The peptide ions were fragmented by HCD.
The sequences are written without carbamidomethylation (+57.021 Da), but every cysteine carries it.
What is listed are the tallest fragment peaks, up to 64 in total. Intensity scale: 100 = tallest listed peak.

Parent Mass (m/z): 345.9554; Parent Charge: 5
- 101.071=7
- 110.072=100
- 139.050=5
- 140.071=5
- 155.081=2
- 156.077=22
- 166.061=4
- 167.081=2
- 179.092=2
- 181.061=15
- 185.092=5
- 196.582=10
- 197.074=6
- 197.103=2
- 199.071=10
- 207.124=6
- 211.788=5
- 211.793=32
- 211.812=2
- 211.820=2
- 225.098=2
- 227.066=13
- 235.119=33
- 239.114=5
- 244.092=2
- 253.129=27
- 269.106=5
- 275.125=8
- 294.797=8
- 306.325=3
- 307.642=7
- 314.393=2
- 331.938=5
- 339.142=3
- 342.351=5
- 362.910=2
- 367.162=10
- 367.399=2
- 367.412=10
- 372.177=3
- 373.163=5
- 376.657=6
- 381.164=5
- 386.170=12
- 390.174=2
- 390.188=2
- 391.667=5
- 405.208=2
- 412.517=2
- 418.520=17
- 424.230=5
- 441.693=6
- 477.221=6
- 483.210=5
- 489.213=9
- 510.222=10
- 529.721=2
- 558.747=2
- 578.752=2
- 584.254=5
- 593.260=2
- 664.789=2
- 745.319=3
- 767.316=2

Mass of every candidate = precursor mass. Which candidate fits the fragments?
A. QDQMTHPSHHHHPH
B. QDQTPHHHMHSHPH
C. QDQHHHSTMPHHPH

B, sequence QDQTPHHHMHSHPH.

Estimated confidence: firm, 99%
Ion assignments: 101.071 [a1], 110.072 [H immonium], 156.077 [y1], 197.103 [internal HS-CO], 225.098 [internal HS], 227.066 [b2-NH3], 235.119 [y2-H2O], 239.114 [y4++], 244.092 [b2], 253.129 [y2], 269.106 [internal HM], 275.125 [internal HH], 294.797 [y7+++], 307.642 [y5++], 342.351 [precursor-H2O^5], 372.177 [y3-H2O], 373.163 [y6++], 386.170 [y9+++], 390.188 [y3], 418.520 [y10+++], 441.693 [y7++], 477.221 [y4], 510.222 [y8++], 578.752 [y9++], 745.319 [y6]